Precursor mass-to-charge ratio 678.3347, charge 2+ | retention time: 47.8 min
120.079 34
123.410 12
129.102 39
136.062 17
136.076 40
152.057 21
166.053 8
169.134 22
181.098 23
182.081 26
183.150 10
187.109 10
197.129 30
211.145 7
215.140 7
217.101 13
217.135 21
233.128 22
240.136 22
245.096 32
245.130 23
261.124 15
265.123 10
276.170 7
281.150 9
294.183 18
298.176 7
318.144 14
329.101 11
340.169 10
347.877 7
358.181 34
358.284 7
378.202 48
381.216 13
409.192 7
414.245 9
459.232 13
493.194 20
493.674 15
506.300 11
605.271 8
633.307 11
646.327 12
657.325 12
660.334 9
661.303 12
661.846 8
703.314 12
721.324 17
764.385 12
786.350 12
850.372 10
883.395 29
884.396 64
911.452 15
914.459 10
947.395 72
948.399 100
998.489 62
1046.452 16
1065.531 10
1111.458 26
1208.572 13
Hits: {"M[+15.9949]PLSFEEKPVY": 0.99}
Mods: oxidation on M1 | Calculated mass: 1354.6479 Da | Error: +5.1 ppm | Cleavages seen: 9 of 10 | Protein: Activating signal cointegrator 1 complex subunit 3 (ASCC3, Q8N3C0) | Position in protein: 449-459 | Observed mass: 1354.655 Da | Order taken from the database: M1-P2
Peak identities:
Imm-F	120.08
Imm-Y	136.08
b2-CH4SO	181.10
y1	182.08
a2	217.10
b2	245.10
y2	281.15
b3-CH4SO	294.18
internal-PLS	298.18
b3-H2O	340.17
b3	358.18
y3	378.20
b4-CH4SO	381.22
internal-SFEE	493.19
y4	506.30
b6-CH4SO	657.33
b6-H2O	703.31
b6	721.32
y6	764.39
b7	850.37
y7	911.45
b8-CH4SO	914.46
y8	998.49

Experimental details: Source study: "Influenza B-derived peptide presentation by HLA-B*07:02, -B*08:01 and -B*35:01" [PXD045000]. Material from Homo sapiens was analysed. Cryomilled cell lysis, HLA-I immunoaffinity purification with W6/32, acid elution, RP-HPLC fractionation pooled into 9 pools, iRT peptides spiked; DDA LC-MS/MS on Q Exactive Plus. Recorded for this sample: strain: C1R.B*35:01; material: B-lymphoblastoid cells; genotype: transfected with HLA-B*35:01; treatment: uninfected; extract: HLA class I peptides immunopurified with W6/32 antibody; fraction: pool 3. Peptides analyzed as is, no protease digest.